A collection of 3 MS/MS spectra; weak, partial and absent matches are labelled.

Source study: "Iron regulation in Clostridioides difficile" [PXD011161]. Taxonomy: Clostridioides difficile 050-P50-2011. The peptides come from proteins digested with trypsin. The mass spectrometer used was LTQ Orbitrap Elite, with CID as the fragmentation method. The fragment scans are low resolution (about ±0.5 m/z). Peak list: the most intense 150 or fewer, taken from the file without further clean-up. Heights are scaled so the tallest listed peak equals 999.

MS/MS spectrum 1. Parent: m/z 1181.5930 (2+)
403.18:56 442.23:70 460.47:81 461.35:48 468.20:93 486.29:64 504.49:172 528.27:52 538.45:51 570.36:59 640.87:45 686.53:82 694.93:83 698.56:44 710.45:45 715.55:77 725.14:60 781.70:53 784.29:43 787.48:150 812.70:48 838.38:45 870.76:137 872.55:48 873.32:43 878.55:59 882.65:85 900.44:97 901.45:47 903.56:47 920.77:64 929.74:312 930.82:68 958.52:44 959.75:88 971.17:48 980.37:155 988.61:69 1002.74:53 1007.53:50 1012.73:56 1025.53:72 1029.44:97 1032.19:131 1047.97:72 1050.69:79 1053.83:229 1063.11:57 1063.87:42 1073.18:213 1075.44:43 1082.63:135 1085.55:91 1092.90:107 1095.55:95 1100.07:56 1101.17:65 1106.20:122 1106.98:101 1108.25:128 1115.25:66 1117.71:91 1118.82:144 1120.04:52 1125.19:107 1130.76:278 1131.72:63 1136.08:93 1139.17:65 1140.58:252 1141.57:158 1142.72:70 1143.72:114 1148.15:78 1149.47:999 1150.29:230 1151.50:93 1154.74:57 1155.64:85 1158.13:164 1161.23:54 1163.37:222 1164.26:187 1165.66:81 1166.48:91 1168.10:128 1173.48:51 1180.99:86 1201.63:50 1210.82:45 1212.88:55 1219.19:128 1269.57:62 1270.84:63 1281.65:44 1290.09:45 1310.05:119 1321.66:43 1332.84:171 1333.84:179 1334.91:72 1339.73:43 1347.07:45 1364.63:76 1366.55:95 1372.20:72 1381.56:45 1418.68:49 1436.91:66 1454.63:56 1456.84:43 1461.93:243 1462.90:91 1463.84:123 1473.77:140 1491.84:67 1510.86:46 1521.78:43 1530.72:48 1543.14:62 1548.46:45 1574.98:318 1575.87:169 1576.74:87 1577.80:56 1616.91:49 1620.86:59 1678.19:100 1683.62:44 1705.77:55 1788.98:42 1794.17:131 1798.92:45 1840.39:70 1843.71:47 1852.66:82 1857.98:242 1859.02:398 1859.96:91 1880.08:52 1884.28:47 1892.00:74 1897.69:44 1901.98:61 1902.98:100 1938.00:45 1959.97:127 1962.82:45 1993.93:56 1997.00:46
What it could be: {"TPGFTPADIENLM[Oxidation]N[Deamidated]EAAILTAR": "80%", "TPGFTPADIENLM[Oxidation]NEAAILTAR as its M+1 isotope": "10%"}
What each peak is (best match): 460.47 is y4 | 715.55 is y7 | 959.75 is y9 | 1333.84 is y12 | 1575.87 is y14 | 1859.02 is y17 | 929.74 is y17^2+ | 1959.97 is y18 | 1082.63 is y20^2+ | 504.49 is b5 | 787.48 is b8 | 900.44 is b9 | 1029.44 is b10 | 1143.72 is b11 | 1902.98 is b18 | 698.56 is y7-NH3 | 1201.63 is y11-H2O | 486.29 is b5-H2O | 882.65 is b9-H2O | 872.55 is a9 | 901.45 is b9 iso1 | 1334.91 is y12 iso1 | 1576.74 is y14 iso1 | 1859.96 is y17 iso1

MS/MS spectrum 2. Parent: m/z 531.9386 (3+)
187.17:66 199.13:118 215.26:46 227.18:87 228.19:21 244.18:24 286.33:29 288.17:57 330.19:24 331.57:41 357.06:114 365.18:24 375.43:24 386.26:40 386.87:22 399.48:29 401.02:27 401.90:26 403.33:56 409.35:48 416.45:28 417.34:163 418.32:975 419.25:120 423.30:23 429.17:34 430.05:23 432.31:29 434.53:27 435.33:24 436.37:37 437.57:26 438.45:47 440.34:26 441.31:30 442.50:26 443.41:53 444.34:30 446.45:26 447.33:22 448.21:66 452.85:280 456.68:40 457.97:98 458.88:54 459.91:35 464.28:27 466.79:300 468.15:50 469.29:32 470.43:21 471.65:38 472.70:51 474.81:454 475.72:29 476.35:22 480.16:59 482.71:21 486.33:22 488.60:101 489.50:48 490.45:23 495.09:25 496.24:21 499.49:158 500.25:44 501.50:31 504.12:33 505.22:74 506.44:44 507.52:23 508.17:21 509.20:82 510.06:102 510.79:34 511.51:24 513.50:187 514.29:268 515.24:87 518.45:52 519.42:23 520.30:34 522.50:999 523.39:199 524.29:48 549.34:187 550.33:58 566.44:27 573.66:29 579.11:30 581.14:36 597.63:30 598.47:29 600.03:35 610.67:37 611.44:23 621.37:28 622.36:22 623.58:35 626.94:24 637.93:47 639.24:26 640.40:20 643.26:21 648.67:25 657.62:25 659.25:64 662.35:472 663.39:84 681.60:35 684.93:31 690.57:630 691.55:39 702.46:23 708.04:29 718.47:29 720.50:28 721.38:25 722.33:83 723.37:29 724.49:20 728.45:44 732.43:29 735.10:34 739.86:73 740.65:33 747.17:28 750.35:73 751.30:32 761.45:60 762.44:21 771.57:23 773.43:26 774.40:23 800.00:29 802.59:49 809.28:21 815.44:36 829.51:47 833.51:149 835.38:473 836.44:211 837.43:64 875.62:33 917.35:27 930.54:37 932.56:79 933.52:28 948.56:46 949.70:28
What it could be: {"TLDKDM[Oxidation]LVITN[Deamidated]GEK": "85%"}
Error: -1.7 ppm
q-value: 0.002
What each peak is: 448.21 is y4 | 549.34 is y5 | 662.35 is y6 | 761.45 is y7 | 690.57 is y12^2+ | 215.26 is b2 | 330.19 is b3 | 833.51 is b7 | 417.34 is b7^2+ | 932.56 is b8 | 466.79 is b8^2+ | 457.97 is b8-H2O^2+ | 514.29 is b9-H2O^2+ | 550.33 is y5 iso1 | 663.39 is y6 iso1 | 762.44 is y7 iso1 | 933.52 is b8 iso1

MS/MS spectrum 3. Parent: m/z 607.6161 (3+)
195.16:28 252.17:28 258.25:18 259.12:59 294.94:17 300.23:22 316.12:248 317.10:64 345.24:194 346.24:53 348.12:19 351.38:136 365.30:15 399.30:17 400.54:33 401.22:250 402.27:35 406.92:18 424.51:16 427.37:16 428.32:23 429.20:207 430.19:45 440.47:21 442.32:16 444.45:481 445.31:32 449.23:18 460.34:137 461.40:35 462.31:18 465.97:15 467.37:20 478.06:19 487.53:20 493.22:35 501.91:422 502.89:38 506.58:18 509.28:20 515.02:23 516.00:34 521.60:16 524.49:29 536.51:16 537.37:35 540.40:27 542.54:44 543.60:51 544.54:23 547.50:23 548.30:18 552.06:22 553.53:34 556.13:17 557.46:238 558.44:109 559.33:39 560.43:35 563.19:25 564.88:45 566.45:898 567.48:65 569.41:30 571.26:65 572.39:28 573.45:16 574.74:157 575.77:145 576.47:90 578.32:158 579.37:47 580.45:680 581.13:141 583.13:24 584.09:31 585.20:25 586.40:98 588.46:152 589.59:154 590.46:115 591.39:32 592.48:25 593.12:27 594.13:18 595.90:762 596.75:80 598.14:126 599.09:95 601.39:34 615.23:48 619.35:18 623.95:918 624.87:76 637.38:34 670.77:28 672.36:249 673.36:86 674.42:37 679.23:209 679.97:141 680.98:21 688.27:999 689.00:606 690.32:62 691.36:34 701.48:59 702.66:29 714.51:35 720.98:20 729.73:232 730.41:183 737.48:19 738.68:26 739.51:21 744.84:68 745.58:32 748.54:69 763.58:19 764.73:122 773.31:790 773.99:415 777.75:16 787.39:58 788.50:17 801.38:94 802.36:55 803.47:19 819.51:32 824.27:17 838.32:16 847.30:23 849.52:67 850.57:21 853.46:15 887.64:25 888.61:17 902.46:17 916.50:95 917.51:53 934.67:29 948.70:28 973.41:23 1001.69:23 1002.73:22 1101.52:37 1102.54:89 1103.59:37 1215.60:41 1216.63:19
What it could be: {"QM[Oxidation]GLEDEN[Deamidated]GEIKDLGR": "99%"}
Error: +0.4 ppm
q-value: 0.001
What each peak is: 345.24 is y3 | 460.34 is y4 | 588.46 is y5 | 701.48 is y6 | 351.38 is y6^2+ | 887.64 is y8 | 444.45 is y8^2+ | 501.91 is y9^2+ | 566.45 is y10^2+ | 623.95 is y11^2+ | 688.27 is y12^2+ | 773.31 is y14^2+ | 690.32 is b6 | 316.12 is b3-NH3 | 429.20 is b4-NH3 | 801.38 is b7-H2O | 729.73 is b13-H2O^2+ | 672.36 is b6-H2O or b12-H2O^2+ | 430.19 is b4-NH3 iso1 | 461.40 is y4 iso1 | 691.36 is b6 iso1 | 702.66 is y6 iso1 | 888.61 is y8 iso1